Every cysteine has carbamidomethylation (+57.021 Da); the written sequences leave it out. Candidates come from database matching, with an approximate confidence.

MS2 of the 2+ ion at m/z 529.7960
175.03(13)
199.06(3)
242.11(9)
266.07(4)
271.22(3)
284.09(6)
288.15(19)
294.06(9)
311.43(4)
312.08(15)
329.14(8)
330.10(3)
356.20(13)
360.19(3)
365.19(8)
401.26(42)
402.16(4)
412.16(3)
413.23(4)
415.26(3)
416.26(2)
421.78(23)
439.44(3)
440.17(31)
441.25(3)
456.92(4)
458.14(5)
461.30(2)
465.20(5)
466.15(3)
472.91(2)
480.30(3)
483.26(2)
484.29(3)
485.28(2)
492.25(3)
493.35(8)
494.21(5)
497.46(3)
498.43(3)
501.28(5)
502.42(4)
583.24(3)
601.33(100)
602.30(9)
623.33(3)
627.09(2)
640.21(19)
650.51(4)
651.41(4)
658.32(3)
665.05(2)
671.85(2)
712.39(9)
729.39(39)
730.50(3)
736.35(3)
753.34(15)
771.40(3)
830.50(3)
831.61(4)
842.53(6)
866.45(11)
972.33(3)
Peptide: ESIQAELIR
Assignment confidence: 99%
Modifications: none
Elemental formula: C45H79N13O16
Share of listed intensity explained: 74%
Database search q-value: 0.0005
Protein's organism: Mesomycoplasma hyopneumoniae
Measured neutral mass: 1057.577 Da
Order not shown by the fragments: A5-E6
Ion assignments:
175.03 y1
199.06 b2-H2O
271.22 y2-NH3
288.15 y2
312.08 b3-H2O
356.20 y6-H2O^2
365.19 y6^2
401.26 y3
402.16 y3 M+1
421.78 y7^2
440.17 b4-H2O
458.14 b4
465.20 y8^2
501.28 a5
583.24 y5-H2O
601.33 y5
602.30 y5 M+1
640.21 b6-H2O
658.32 b6
712.39 y6-NH3
729.39 y6
730.50 y6 M+1
753.34 b7-H2O
771.40 b7
842.53 y7
866.45 b8-H2O

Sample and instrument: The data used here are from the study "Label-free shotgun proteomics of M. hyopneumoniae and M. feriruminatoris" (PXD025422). The study's record names Mesomycoplasma hyopneumoniae 232 and Mycoplasma feriruminatoris. Conditions of this sample: strain: 232; material: cells; medium: Hayflick medium without glucose with 0.5% sodium pyruvate; time: 48 h growth. Digest: trypsin. Note that the data were acquired on LTQ Orbitrap Velos with CID fragmentation. The fragment scans are low resolution (about ±0.5 m/z).